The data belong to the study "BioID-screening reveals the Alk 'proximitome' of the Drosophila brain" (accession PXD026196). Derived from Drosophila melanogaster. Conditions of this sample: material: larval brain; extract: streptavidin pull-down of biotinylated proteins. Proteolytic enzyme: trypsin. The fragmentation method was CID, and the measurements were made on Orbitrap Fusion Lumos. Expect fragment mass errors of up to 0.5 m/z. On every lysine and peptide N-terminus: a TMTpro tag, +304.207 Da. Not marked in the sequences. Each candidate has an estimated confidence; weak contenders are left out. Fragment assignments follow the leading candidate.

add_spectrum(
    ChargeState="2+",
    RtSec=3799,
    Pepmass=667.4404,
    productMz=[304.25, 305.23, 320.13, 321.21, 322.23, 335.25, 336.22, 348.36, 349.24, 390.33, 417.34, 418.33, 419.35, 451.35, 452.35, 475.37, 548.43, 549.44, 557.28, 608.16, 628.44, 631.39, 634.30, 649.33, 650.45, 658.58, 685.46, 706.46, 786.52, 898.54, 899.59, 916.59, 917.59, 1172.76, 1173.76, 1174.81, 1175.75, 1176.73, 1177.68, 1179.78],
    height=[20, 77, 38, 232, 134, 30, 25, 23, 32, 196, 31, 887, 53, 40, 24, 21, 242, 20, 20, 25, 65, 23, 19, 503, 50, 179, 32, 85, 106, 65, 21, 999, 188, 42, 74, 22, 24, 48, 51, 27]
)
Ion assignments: 451.35 y1 +K, 548.43 y2 +P, 649.33 y3 +T, 706.46 y4 +G, 916.59 y6 +PL, 418.33 b1 +I, 628.44 b3 +PL, 685.46 b4 +G, 786.52 b5 +T, 631.39 y3-H2O, 898.54 y6-H2O, 390.33 a1, 658.58 parent-H2O^2, 419.35 b1 M+1, 549.44 y2 M+1, 650.45 y3 M+1, 917.59 y6 M+1
Best match: IPLGTPK, 98%
Matched intensity: 78%; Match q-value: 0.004; From protein: DNA-binding protein modulo (mod, P13469); Protein positions: 167-173